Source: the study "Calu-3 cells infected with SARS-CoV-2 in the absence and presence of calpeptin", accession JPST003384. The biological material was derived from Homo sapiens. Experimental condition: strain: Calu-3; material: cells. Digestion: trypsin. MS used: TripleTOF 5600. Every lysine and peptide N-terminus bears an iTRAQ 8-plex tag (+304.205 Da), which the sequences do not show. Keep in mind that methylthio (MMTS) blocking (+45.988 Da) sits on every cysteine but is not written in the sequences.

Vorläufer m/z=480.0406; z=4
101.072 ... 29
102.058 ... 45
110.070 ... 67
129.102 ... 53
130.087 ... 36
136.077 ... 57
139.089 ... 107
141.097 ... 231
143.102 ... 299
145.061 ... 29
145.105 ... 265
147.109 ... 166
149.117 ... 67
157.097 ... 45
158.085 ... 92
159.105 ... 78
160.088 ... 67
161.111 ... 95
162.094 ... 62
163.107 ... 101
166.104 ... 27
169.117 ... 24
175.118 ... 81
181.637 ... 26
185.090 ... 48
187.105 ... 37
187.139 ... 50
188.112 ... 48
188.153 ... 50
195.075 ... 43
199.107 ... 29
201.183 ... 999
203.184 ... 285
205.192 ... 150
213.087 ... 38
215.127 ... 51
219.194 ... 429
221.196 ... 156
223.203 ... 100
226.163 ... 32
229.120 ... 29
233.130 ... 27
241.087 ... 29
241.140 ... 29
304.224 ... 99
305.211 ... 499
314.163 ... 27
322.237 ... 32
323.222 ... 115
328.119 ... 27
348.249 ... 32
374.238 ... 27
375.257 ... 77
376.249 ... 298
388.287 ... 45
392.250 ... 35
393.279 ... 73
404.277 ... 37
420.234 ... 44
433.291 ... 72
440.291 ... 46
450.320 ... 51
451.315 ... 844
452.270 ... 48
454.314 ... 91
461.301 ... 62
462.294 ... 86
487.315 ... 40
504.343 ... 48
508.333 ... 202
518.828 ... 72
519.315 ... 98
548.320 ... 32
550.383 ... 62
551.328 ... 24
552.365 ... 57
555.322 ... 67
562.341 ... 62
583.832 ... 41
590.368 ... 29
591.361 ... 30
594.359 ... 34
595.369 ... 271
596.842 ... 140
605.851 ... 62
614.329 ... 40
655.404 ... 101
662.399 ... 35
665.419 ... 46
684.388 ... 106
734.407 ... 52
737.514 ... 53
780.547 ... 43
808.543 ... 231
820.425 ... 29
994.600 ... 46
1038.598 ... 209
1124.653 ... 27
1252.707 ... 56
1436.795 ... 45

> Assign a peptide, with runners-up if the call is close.
AKVETDDVK
Posterior probability: 99%
Alternative assignments: -

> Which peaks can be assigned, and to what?
mz,ion
226.163,y1++
305.211,intact tag
348.249,a1+
376.249,b1+
451.315,y1+
454.314,b3++
518.828,b4++
550.383,y2+
665.419,y3+
684.388,b7++
780.547,a2+
808.543,b2+

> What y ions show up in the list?
y1, y2 and y3.

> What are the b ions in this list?
b1, b2, b3, b4 and b7.